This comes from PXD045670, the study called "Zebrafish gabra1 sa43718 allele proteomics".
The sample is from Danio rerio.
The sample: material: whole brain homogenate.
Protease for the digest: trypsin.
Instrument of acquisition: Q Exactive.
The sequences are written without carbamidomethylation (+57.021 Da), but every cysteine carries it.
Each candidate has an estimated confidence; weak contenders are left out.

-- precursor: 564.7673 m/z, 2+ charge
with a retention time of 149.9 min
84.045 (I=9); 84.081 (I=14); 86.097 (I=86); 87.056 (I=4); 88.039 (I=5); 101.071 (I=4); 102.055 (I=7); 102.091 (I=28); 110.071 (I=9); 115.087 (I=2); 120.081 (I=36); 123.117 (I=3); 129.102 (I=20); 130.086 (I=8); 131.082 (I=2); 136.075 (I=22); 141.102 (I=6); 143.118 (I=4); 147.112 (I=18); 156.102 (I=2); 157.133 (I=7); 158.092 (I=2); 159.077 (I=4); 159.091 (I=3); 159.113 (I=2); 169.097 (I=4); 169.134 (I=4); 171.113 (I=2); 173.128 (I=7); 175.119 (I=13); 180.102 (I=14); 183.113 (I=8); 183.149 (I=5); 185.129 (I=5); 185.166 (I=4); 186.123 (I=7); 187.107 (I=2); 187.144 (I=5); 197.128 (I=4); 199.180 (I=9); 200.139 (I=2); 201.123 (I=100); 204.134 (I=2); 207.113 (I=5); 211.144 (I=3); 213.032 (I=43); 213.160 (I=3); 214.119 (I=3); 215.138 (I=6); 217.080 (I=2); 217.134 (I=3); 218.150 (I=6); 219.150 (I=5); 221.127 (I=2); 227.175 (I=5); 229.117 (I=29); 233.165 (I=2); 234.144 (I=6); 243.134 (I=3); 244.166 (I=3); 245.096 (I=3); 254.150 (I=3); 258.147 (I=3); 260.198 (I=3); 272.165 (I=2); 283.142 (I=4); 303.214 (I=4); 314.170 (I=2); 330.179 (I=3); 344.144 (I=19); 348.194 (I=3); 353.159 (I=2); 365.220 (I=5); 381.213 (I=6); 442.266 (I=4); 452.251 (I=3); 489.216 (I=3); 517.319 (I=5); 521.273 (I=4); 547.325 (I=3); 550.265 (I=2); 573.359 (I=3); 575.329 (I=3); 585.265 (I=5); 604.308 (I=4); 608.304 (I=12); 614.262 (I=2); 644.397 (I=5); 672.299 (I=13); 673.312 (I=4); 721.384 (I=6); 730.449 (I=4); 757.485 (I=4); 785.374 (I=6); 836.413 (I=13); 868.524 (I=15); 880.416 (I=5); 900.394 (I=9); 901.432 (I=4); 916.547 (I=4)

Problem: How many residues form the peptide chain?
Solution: Length: 10 residues.

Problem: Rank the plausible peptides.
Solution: DLDLSGM[Oxidation]FSK (99%)

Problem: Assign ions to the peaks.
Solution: y1 at 147.112; y2 at 234.144; y3 at 381.213; y5 at 585.265; y6 at 672.299; b2 at 229.117; b3 at 344.144; y1-H2O at 129.102; y1-NH3 at 130.086; y5-CH4SO at 521.273; y6-CH4SO at 608.304; y7-CH4SO at 721.384; y8-CH4SO at 836.413; a1 at 88.039; a2 at 201.123; Imm-K-NH3 at 84.081; Imm-L/I at 86.097; Imm-F at 120.081